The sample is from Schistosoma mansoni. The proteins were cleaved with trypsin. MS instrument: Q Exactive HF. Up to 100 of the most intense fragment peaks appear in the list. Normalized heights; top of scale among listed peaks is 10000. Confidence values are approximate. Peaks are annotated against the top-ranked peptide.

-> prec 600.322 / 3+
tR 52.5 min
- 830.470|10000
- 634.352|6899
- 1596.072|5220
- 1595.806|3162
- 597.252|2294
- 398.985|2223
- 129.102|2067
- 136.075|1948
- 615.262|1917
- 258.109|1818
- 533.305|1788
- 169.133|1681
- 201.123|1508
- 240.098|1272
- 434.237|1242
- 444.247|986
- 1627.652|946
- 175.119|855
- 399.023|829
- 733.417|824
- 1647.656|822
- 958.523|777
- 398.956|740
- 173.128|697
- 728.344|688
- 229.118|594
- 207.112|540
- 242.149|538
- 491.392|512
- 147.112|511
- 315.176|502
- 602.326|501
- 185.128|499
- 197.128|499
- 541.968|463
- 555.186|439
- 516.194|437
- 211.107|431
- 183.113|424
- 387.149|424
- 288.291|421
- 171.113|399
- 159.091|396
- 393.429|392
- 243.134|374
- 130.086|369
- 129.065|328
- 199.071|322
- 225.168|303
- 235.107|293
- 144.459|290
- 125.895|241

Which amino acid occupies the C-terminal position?
R (arginine).

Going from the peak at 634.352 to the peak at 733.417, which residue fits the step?
Delta = 99.065; match: valine (V) (residue mass 99.068).

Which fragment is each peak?
175.119 y1 +R, 434.237 y4 +TTG, 533.305 y5 +V, 634.352 y6 +T, 733.417 y7 +V, 830.470 y8 +P, 958.523 y9 +Q, 229.118 b2 +EV, 615.262 b5 +EQE, 728.344 b6 +I, 315.176 y3-H2O, 211.107 b2-H2O, 597.252 b5-H2O, 201.123 a2, 169.133 int PV-CO, 197.128 int PV, 240.098 int EQ-H2O, 242.149 int IQ, 243.134 int EI, 258.109 int EQ, 387.149 int EQE

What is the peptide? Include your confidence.
1) EVEQEIIQPVTVTTGR	almost certain

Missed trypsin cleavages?
No missed cleavages.

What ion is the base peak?
m/z 830.470 is identified as y8, representing the last 8 residues (PVTVTTGR), charge 1+.

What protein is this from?
ANK_REP_REGION domain-containing protein (A0A5K4F8D2), residues 1679 to 1694 (shared; other genes: 1).

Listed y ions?
y1, y4, y5, y6, y7, y8 and y9.